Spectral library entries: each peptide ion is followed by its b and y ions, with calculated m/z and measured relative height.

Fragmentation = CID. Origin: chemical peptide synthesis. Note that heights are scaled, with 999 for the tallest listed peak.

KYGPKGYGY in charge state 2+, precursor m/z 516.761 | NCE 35
182.08 80 y1
239.10 140 y2
292.17 120 b2
349.19 30 b3
397.71 60 b7++
402.17 30 y3
426.22 90 b8++
446.24 50 b4
452.71 30 y8++
459.19 60 y4
574.33 220 b5
587.28 40 y5
631.36 40 b6
684.34 120 y6
741.36 779 y7
794.42 140 b7
851.44 80 b8
904.42 999 y8

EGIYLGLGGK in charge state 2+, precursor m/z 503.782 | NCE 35
187.07 20 b2
204.13 20 y2
261.16 200 y3
300.16 30 b3
354.21 40 y7++
374.24 50 y4
410.75 50 y8++
431.26 999 y5
463.22 10 b4
544.35 340 y6
576.30 30 b5
633.32 10 b6
707.41 260 y7
820.49 10 y8

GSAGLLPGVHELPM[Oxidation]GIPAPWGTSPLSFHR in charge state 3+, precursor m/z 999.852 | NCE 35
386.20 20 b5
472.75 20 y8++
499.29 50 b6
546.28 20 y4
594.30 10 y10++
642.83 150 y11++
678.35 10 y12++
716.87 130 b15++
726.87 500 y13++
752.43 30 b9
756.42 90 y6
773.41 230 b16++
783.41 10 y14++
811.93 30 y15++
843.45 60 y7
857.45 90 b18++
885.44 10 y16++
889.49 20 b10
905.98 10 b19++
933.97 50 y17++
944.49 40 y8
990.51 30 y18++
1018.53 20 b11
1055.03 20 y19++
1078.05 30 b22++
1121.57 10 b23++
1123.56 80 y20++
1131.62 100 b12
1187.60 20 y10
1201.61 30 y22++
1250.13 999 y23++
1284.65 180 y11
1306.68 140 y24++
1355.69 20 y12
1391.73 20 y26++
1432.73 20 b15
1452.74 360 y13
1545.81 190 b16
1713.90 40 b18

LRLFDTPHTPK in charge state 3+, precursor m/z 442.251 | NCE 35
241.64 216 y4++
244.17 54 y2
290.17 324 y5++
323.19 81 b5++
340.69 864 y6++
345.21 108 y3
373.71 162 b6++
422.24 27 b7++
482.27 162 y4
490.77 108 b8++
530.34 27 b4
541.29 135 b9++
579.32 297 y5
589.82 108 b10++
645.37 999 b5
746.42 189 b6